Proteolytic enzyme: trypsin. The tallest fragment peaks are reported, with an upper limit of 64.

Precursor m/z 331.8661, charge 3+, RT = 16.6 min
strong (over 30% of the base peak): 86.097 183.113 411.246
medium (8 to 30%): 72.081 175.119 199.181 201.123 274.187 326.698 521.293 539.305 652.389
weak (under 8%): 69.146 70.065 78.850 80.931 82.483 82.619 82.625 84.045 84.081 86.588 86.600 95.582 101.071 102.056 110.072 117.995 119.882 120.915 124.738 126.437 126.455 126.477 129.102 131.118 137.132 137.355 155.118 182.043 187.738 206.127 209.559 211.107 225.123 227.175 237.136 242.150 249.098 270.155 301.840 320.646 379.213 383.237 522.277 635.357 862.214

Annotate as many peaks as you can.
72.081 (imm V) | 84.045 (imm E-H2O) | 86.097 (imm L/I) | 101.071 (imm Q) | 102.056 (a1) | 110.072 (imm H) | 175.119 (y1) | 199.181 (internal IL-CO) | 201.123 (a2) | 206.127 (y3++) | 211.107 (b2-H2O) | 227.175 (internal IL) | 237.136 (internal HV) | 242.150 (internal LQ) | 270.155 (y4++) | 274.187 (y2) | 326.698 (y5++) | 383.237 (y6++) | 411.246 (y3) | 521.293 (y4-H2O) | 522.277 (y4-NH3) | 539.305 (y4) | 635.357 (y5-NH3) | 652.389 (y5)

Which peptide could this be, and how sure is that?
EVILQHVR - 99%

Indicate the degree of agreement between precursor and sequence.
The theoretical value, m/z 331.8662, yields a relative error of -0.2 ppm.

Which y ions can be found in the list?
y1, y2, y3, y4, y5 and y6.